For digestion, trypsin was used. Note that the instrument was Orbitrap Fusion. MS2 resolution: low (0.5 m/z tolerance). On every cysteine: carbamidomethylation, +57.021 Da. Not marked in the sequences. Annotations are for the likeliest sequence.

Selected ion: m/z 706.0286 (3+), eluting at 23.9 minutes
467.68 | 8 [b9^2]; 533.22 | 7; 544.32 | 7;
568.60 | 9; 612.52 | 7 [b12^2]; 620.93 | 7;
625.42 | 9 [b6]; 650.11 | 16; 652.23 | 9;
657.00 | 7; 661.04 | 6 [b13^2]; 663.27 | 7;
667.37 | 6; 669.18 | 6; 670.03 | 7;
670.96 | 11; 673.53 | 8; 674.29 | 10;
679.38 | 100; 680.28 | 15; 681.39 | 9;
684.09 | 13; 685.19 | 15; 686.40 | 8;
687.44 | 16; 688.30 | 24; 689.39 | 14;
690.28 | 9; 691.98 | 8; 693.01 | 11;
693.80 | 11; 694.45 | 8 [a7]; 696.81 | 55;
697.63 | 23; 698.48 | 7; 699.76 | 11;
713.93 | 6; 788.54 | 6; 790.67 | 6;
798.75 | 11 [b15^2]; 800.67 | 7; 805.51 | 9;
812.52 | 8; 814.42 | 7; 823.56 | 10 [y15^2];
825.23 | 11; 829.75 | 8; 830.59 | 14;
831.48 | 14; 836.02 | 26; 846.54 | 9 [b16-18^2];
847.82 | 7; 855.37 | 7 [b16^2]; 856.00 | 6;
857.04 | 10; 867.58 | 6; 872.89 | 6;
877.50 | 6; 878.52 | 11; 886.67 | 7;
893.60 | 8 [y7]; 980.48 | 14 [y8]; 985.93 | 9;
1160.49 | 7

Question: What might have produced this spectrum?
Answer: KRGEPGPPDSDSPLYLPYK
Estimated confidence: 99%

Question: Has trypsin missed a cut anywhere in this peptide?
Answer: 2 in total, after K1 and R2.